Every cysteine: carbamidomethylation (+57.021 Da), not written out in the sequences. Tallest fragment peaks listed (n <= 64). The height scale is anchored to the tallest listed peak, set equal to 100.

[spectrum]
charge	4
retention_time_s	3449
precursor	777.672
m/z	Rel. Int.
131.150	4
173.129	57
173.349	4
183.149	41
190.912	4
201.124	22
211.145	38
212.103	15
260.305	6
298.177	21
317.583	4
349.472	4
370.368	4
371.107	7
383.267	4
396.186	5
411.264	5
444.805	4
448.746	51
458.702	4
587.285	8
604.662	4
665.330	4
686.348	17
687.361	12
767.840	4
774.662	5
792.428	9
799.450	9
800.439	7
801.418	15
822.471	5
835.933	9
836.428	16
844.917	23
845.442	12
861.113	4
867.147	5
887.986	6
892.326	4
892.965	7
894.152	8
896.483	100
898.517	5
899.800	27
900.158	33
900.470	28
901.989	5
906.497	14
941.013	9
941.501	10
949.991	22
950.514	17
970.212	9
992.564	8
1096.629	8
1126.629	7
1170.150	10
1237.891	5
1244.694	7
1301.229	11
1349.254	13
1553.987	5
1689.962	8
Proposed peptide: SLPLPNFSSLNLRETNLDSLPLVDTHSK, probability 60%
Neutral mass: 3106.659 Da
Fragment assignments: y5 (587.29), y6 (686.35), y8 (896.48), y8^2 (448.75), y24^3 (899.80), b2 (201.12), b3 (298.18), b4 (411.26), a2 (173.13), a4 (383.27)

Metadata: The sample was taken from Homo sapiens. Fragmentation was done with HCD.